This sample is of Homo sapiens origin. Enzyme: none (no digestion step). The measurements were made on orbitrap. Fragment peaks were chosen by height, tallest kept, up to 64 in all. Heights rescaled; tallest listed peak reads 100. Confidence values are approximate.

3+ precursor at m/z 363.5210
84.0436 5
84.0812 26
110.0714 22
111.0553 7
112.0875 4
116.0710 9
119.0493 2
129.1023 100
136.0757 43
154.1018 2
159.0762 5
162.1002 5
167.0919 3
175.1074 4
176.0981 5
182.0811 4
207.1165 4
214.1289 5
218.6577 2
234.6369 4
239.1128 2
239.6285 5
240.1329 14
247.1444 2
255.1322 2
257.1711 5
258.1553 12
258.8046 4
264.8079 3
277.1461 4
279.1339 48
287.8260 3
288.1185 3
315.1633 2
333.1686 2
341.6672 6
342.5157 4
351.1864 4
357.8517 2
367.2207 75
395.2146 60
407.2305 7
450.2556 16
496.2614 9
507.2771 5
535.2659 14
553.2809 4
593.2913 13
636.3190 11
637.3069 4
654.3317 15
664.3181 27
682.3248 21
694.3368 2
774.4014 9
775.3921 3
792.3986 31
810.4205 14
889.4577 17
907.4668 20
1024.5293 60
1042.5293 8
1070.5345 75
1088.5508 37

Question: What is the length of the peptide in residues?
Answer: 9 residues.

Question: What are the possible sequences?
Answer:
#1 RTHTGEKPY (confidence 99%)

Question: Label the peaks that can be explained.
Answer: 367.2207 a3, 395.2146 b3, 279.1339 y2, 136.0757 Y immonium, 1088.5508 precursor, 664.3181 b6-H2O, 84.0812 K-NH3 immonium, 110.0714 H immonium, 682.3248 b6, 907.4668 b8, 889.4577 b8-H2O, 654.3317 a6, 810.4205 b7, 535.2659 b5-H2O, 593.2913 y5, 258.1553 b2, 496.2614 b4, 407.2305 y3, 341.6672 b6 2+, 159.0762 internal TG, 239.6285 b4-H2O 2+, 84.0436 E-H2O immonium, 277.1461 b5 2+, 553.2809 b5, 112.0875 R-NH3 immonium, 182.0811 y1, 288.1185 internal TGE, 239.1128 internal TH, 694.3368 y6, 315.1633 internal GEK

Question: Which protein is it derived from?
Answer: Myoneurin (MYNN, Q9NPC7), residues 350 to 358 (shared; other genes: 187).

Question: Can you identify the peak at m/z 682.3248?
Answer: It is b6 at m/z 682.3248: the first 6 residues (RTHTGE), charge 1+.